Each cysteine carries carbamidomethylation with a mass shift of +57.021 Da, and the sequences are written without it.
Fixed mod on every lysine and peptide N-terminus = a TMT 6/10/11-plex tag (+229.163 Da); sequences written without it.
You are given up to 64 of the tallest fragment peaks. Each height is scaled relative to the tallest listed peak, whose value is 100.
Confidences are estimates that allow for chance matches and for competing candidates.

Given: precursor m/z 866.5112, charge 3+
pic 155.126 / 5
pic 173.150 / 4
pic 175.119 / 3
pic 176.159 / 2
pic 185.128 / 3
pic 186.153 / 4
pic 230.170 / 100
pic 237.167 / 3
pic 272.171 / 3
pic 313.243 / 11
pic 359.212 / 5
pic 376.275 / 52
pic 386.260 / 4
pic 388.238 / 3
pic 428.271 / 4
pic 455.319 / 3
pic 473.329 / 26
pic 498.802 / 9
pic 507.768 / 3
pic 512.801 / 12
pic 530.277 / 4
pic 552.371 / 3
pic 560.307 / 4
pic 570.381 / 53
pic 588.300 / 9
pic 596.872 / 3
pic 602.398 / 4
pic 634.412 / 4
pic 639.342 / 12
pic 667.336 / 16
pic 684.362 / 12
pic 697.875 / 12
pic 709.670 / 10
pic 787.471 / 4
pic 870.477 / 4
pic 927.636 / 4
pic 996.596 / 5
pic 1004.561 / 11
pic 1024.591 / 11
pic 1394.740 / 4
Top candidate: EGNHKPGTDYLKPPK (confidence 99%)
Modifications: only the fixed ones; Molecular formula: C107[13C]16H197N25[15N]4O31; Theoretical neutral mass: 2596.5148 Da; Mass error: -1.2 ppm; Share of listed intensity explained: 76%; From protein: Arginase-1 (Arg1, Q61176); Precursor neutral mass: 2596.512 Da
Peak labels:
pic 155.126 / 5 ?
pic 173.150 / 4 ?
pic 175.119 / 3 ?
pic 176.159 / 2 ?
pic 185.128 / 3 ?
pic 186.153 / 4 ?
pic 230.170 / 100 whole tag
pic 237.167 / 3 y2^2
pic 272.171 / 3 ?
pic 313.243 / 11 ?
pic 359.212 / 5 b1
pic 376.275 / 52 y1
pic 386.260 / 4 ?
pic 388.238 / 3 a2
pic 428.271 / 4 ?
pic 455.319 / 3 y2-18
pic 473.329 / 26 y2
pic 498.802 / 9 ?
pic 507.768 / 3 ?
pic 512.801 / 12 b5^2
pic 530.277 / 4 b3
pic 552.371 / 3 y3-18
pic 560.307 / 4 ?
pic 570.381 / 53 y3
pic 588.300 / 9 ?
pic 596.872 / 3 ?
pic 602.398 / 4 y6^2
pic 634.412 / 4 internal YLK
pic 639.342 / 12 a4
pic 667.336 / 16 b4
pic 684.362 / 12 ?
pic 697.875 / 12 b9^2
pic 709.670 / 10 ?
pic 787.471 / 4 y10^2
pic 870.477 / 4 ?
pic 927.636 / 4 y4
pic 996.596 / 5 a5
pic 1004.561 / 11 ?
pic 1024.591 / 11 b5
pic 1394.740 / 4 b9

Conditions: Source species: Mus musculus. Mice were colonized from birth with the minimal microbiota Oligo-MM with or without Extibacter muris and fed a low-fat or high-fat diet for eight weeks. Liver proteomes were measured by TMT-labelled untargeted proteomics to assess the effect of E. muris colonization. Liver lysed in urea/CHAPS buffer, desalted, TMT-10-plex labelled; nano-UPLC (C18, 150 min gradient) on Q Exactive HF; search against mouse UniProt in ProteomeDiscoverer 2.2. Conditions of this sample: material: liver. The digestion used trypsin. The instrument was Q Exactive HF.